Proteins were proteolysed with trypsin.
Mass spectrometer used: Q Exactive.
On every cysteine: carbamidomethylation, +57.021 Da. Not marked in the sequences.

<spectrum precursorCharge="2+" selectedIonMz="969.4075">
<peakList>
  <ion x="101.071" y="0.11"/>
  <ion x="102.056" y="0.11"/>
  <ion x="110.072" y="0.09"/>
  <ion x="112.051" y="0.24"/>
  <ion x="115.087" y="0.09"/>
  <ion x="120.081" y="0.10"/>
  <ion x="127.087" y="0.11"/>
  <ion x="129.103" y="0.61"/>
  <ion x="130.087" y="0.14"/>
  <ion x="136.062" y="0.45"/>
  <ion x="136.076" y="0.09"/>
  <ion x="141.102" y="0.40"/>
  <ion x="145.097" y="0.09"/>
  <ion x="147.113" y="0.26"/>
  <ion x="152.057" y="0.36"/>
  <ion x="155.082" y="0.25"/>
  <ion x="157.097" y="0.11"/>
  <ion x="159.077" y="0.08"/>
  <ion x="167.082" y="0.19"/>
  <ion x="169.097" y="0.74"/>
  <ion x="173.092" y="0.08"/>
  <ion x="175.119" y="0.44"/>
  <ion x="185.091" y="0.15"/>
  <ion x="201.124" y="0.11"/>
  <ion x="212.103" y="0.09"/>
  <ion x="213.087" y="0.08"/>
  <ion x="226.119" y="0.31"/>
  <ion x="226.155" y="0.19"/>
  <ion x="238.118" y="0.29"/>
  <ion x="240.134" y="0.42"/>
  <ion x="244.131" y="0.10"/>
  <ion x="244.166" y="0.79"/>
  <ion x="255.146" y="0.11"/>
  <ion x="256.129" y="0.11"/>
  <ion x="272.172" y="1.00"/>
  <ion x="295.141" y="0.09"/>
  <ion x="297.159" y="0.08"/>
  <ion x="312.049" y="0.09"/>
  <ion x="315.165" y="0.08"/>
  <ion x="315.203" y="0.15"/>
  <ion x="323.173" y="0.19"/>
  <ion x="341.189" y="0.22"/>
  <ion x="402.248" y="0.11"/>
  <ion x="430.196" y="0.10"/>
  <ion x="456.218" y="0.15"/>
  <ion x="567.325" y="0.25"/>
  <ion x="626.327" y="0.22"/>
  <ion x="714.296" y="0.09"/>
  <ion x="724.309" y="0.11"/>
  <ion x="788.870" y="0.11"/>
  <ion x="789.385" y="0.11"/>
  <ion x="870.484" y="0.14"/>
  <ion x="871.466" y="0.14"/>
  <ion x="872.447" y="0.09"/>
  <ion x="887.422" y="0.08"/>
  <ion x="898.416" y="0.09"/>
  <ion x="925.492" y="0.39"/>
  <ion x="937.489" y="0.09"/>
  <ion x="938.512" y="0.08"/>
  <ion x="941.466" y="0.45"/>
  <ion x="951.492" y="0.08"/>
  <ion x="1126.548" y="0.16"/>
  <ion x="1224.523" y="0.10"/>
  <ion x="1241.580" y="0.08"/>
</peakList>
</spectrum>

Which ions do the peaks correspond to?
175.119: y1, 272.172: y2, 724.309: y6, 1224.523: y11, 169.097: b2, 240.134: b3, 714.296: b7, 255.146: y2-NH3, 341.189: y3-H3PO4, 456.218: y4-H3PO4, 626.327: y6-H3PO4, 1126.548: y11-H3PO4, 1241.580: y12-H3PO4, 323.173: b4-H2O, 141.102: a2, 226.119: internal AAT-H2O, 244.131: internal AAT, 101.071: immonium Q, 102.056: immonium E

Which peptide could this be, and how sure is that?
PAATEEDGSDQIGLDS[Phospho]PR (prob. 99%)

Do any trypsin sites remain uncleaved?
The peptide contains none.

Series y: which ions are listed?
y1, y2, y6 and y11.